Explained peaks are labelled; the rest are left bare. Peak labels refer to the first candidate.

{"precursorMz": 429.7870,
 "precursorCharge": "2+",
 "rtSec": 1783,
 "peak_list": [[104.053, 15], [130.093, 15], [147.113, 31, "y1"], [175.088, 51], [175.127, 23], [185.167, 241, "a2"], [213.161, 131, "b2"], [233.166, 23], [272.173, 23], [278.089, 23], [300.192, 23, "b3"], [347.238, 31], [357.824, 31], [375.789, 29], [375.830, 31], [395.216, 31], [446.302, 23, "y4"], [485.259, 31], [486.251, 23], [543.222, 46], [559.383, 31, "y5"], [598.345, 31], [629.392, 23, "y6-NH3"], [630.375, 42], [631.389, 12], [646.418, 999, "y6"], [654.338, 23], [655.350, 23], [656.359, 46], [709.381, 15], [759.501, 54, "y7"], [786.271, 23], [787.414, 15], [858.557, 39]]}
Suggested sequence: VLSLVISK (confident)
Modified residues: none | Calculated mass: 857.5586 Da | Explained intensity: 69% | Bonds covered: 5 of 7 | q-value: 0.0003 | Residues the ladder does not order: V5-S7

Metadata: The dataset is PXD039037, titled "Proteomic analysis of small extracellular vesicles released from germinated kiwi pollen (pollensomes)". The material is from Actinidia chinensis. Digestion was done with trypsin. The spectra were recorded on TripleTOF 6600.